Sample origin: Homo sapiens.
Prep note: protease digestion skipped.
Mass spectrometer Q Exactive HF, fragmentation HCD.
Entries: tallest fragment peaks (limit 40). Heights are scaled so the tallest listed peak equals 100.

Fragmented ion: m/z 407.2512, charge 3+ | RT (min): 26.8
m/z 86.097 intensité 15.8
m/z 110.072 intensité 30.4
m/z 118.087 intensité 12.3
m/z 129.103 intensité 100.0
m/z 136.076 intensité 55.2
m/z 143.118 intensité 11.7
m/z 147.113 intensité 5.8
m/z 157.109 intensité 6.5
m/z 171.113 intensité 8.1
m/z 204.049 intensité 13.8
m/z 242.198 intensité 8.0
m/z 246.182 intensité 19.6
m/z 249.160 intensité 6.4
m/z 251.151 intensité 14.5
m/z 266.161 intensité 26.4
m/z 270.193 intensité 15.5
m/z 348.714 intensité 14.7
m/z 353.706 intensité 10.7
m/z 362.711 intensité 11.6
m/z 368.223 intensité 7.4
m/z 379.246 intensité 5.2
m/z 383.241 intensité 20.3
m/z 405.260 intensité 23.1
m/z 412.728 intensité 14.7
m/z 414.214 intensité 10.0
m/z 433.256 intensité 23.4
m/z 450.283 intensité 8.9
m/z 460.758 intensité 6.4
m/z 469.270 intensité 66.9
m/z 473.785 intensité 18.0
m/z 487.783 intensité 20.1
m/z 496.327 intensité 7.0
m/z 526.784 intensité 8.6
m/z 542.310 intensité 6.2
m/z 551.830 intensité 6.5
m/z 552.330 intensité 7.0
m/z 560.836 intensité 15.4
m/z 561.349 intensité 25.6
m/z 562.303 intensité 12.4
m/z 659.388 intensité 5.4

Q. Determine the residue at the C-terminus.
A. Valine (V).

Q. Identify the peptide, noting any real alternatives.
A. RIYKYIHKV - secure

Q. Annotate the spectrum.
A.
m/z 118.087: y1
m/z 246.182: y2
m/z 383.241: y3
m/z 496.327: y4
m/z 659.388: y5
m/z 270.193: b2
m/z 433.256: b3
m/z 561.349: b4
m/z 362.711: b5++
m/z 487.783: b7++
m/z 551.830: b8++
m/z 353.706: b5-H2O++
m/z 242.198: a2
m/z 405.260: a3
m/z 251.151: internal IH
m/z 266.161: internal HK
m/z 379.246: internal IHK
m/z 414.214: internal YIH
m/z 542.310: internal KYIH
m/z 86.097: imm(L/I)
m/z 110.072: imm(H)
m/z 136.076: imm(Y)
m/z 552.330: b8++ 13C